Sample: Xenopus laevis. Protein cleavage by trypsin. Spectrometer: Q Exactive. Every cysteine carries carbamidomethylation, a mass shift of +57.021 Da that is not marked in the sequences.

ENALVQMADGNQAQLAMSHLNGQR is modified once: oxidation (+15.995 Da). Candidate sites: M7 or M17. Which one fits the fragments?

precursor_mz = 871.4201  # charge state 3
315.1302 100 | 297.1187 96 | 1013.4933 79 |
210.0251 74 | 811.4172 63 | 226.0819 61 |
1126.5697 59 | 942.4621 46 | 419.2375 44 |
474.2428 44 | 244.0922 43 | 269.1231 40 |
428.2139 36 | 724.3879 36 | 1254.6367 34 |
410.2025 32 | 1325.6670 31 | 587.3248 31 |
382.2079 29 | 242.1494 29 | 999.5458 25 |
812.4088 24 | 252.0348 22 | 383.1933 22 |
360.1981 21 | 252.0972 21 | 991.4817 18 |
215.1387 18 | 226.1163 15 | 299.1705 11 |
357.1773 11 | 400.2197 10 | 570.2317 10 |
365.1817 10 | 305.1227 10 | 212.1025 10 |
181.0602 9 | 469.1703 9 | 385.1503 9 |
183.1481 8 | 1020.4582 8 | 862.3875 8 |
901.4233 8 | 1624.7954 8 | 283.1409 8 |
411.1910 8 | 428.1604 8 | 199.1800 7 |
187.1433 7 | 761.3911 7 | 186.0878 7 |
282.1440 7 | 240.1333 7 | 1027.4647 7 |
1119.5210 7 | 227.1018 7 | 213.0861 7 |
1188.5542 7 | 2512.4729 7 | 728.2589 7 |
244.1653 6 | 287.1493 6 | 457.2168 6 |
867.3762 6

M7 accounts for y8 at 942.4621, y9 at 1013.4933 and y10 at 1126.5697, which M17 cannot do. site: M7 | peptide: ENALVQM[Oxidation]ADGNQAQLAMSHLNGQR.

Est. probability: 0.99
Peak assignments: 186.0878 int. NA, 226.0819 b2-H2O, 242.1494 int. QL, 244.0922 b2, 297.1187 b3-H2O, 299.1705 int. NAL, 315.1302 b3, 360.1981 y3, 400.2197 a4, 410.2025 b4-H2O, 411.1910 b4-NH3, 428.2139 b4, 457.2168 y4-NH3, 474.2428 y4, 587.3248 y5, 724.3879 y6, 811.4172 y7, 942.4621 y8, 1013.4933 y9, 1126.5697 y10, 1254.6367 y11, 1325.6670 y12, 1624.7954 y15